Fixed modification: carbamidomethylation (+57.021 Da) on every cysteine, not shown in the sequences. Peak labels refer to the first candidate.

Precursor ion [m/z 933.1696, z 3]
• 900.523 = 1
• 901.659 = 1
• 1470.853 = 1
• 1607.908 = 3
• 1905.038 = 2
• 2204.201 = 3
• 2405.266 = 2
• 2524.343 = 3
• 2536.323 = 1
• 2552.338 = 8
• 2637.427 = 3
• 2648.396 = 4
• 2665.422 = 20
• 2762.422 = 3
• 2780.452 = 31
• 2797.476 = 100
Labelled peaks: prec = 2797.476; b23 = 2665.422; b22 = 2552.338; b23-NH3 = 2648.396; a23 = 2637.427; b19 = 2204.201; b13 = 1607.908; a22 = 2524.343; b16 = 1905.038; b21 = 2405.266; b12 = 1470.853
Sequence: IQRTPKIQVYSRHPAENGKSNFLN (probable, 90%)
Modified residues: none
Formula: C123H197N39O36
Precursor mass error: +3.1 ppm
Order not fixed by the main ion series: I1-R12, P14-E16, N17-K19, S20-N21

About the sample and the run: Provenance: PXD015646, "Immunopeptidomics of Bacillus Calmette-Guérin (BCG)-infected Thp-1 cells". Conditions of this sample: organism: Homo sapiens infected with Mycobacterium bovis BCG; strain: THP-1; material: macrophage-like cells (PMA-differentiated); treatment: infection with BCG-GFP; extract: HLA class I-bound peptides (W6/32 immunoprecipitation); fraction: pooled even HPLC fractions. These are peptides measured without any protease digest. MS instrument: Orbitrap Fusion Lumos.